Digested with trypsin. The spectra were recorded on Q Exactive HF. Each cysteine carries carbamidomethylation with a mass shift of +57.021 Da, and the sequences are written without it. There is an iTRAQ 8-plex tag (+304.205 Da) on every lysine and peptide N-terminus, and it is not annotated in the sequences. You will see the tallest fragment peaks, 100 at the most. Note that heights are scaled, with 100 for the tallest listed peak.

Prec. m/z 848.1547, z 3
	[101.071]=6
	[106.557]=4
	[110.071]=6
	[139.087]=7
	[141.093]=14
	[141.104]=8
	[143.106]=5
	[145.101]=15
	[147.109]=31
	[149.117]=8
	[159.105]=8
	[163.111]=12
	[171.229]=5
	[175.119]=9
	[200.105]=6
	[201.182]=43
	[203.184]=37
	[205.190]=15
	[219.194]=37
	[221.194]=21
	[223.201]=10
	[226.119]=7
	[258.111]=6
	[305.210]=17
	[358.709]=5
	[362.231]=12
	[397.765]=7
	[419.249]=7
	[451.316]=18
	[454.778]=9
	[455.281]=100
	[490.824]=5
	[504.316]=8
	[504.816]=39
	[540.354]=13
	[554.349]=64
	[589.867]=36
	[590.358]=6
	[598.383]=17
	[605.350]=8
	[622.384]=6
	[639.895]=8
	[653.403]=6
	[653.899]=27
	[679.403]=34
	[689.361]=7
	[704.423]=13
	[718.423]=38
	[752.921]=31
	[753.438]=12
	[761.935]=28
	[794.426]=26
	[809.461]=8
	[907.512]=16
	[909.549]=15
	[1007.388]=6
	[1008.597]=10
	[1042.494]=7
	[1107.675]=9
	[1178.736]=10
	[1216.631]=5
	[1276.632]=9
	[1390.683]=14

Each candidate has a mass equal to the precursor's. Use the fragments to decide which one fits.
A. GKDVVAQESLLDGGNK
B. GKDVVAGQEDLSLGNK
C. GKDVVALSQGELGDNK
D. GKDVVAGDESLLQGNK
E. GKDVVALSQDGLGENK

Candidate A. Matching the b and y ions to the spectrum gives 16 for A, 10 for B, 9 for C, 10 for D and 9 for E.

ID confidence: 99%
Peak annotations:
ion	m/z
immonium Q	101.071
intact tag	305.210
b1	362.231
b2++	397.765
y1	451.316
b3++	455.281
b4++	504.816
b5++	554.349
b6++	589.867
y3-NH3	605.350
y3	622.384
b7++	653.899
y4	679.403
b8++	718.423
b9-H2O++	752.921
b9++	761.935
y5	794.426
b10-H2O++	809.461
y6	907.512
b3	909.549
b6	1178.736